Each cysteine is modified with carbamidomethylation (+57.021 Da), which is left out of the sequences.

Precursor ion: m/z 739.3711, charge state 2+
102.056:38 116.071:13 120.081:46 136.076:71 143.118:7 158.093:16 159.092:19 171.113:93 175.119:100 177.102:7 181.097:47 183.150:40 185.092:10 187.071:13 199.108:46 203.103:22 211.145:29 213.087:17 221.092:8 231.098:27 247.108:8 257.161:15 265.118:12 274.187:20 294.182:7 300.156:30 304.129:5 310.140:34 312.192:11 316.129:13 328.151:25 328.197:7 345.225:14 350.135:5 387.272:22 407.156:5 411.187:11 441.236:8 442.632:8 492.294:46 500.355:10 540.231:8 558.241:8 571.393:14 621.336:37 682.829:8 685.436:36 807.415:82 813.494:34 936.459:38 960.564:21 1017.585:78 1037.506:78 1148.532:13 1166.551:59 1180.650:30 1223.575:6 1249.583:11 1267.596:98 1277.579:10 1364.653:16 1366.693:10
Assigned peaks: 175.119 y1+ | 1267.596 y10+ | 171.113 internal AV | 807.415 y6+ | 1037.506 y8+ | 1166.551 y9+ | 181.097 internal PT-H2O | 120.081 imm F | 492.294 y4+ | 199.108 internal PT | 183.150 a2+ | 936.459 y7+ | 102.056 imm E | 621.336 y5+ | 310.140 internal PTE-H2O | 211.145 b2+ | 231.098 internal TE | 328.151 internal PTE | 203.103 internal TE-CO | 274.187 y2+ | 159.092 imm W | 213.087 internal TE-H2O | 1364.653 y11+ | 158.093 y1-NH3+ | 257.161 y2-NH3+ | 345.225 y3+ | 316.129 internal EW | 1148.532 y9-H2O+ | 1249.583 y10-H2O+ | 312.192 b3+ | 441.236 b4+ | 558.241 internal PTETE | 682.829 y11++ | 143.118 internal AV-CO | 294.182 b3-H2O+ | 328.197 y3-NH3+
Proposed sequence: LPTETEWEFAVR
Confidence: 99%
Modified residues: none
Elemental formula: C68H100N16O21
Precursor error: +1.9 ppm
Backbone bonds with an ion: 11 of 11
Measured neutral mass: 1476.728 Da
Order taken from the database: none

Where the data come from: The enzyme used for digestion was trypsin. Data were collected on Q Exactive.